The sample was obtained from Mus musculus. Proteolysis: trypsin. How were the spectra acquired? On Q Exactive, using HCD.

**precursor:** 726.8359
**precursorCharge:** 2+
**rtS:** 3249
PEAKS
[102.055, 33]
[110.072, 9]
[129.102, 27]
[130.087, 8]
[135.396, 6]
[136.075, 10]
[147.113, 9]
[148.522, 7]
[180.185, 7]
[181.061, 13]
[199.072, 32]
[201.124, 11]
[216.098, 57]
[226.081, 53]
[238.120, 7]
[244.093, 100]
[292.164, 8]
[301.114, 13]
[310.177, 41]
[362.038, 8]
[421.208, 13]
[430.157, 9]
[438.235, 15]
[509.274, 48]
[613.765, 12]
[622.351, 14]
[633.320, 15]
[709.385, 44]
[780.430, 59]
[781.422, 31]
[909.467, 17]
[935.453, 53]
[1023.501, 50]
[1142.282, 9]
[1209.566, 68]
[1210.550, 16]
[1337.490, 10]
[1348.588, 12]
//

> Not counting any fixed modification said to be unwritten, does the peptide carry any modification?
Negative.

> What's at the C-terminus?
Lysine, K.

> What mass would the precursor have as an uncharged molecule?
1451.657 Da, calculated as (m/z − 1.00728) × 2.

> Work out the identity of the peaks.
147.113 y1 +K
310.177 y2 +Y
438.235 y3 +Q
509.274 y4 +A
622.351 y5 +L
709.385 y6 +S
780.430 y7 +A
909.467 y8 +E
1023.501 y9 +N
1209.566 y11 +GE
244.093 b2 +NE
301.114 b3 +G
430.157 b4 +E
129.102 y1-H2O
130.087 y1-NH3
292.164 y2-H2O
421.208 y3-NH3
226.081 b2-H2O
216.098 a2
201.124 int(SL)
102.055 imm E
136.075 imm Y

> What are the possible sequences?
NEGENEASLAQYK, confident, 99%

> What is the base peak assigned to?
The peak at m/z 244.093 comes from b2, that is, the first 2 residues (NE), charge 1+.